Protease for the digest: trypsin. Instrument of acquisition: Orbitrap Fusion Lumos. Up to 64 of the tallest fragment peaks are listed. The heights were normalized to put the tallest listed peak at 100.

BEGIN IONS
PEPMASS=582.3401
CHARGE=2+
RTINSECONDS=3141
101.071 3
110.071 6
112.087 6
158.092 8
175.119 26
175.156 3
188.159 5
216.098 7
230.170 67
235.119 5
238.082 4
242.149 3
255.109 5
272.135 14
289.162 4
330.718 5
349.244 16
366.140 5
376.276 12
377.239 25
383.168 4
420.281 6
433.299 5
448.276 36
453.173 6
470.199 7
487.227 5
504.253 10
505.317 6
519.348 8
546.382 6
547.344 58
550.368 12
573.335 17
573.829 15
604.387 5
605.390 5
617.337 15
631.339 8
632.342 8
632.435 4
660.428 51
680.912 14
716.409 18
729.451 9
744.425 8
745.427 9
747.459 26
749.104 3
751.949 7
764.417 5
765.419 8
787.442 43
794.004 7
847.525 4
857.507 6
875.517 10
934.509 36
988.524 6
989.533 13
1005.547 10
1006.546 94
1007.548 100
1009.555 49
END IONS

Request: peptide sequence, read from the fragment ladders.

The uncharged mass of the precursor at m/z 582.3401 (2+) is 1162.666 Da.

We read the y series from the C-terminus, starting from water plus a proton (19.018):
y1 175.119: +156.101 = R
y2 289.162: +114.043 = N
y4 504.253: +215.091 = possibly N + T, or Q + S
y5 617.337: +113.084 = L/I
y6 716.409: +99.072 = V
y7 787.442: +71.033 = A
Delta mass, final y ion to intact peptide (MH+): 376.23 = F with the terminal +229.16

b series, N-terminal residue first, counted from a proton (1.007):
b1 377.239: +376.232 = F with the terminal +229.16
b2 448.276: +71.037 = A
b3 547.344: +99.068 = V
b4 660.428: +113.084 = L/I
b5 747.459: +87.031 = S
b6 875.517: +128.058 = Q
From the final b ion to the full peptide (MH+, water subtracted): 270.15 = possibly N + R

Matched to (tmt)-FAVLSQNR, 1162.666 Da calc. The ladders do not distinguish L from I.

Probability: 0.99
Assignments:
ion	m/z
y1	175.12
y2	289.16
y4	504.25
y5	617.34
y6	716.41
y7	787.44
b1	377.24
b2	448.28
b3	547.34
b4	660.43
b5	747.46
b6	875.52
y1-NH3	158.09
y2-NH3	272.14
y4-NH3	487.23
b5-H2O	729.45
b6-H2O	857.51
a1	349.24
a2	420.28
a3	519.35
a4	632.44
a6	847.53
precursor-H2O²⁺	573.34
precursor-NH3²⁺	573.83
internal-SQ	216.10
immonium Q	101.07
immonium R-NH3	112.09
cleaved tag	230.17
Further peaks fit a co-eluting peptide: (tmt)-WQSIPHC(cam)VEK(tmt) (3+), giving y1 376.28, y2 505.32, y3 604.39, b3 631.34, b4 744.43, y4 764.42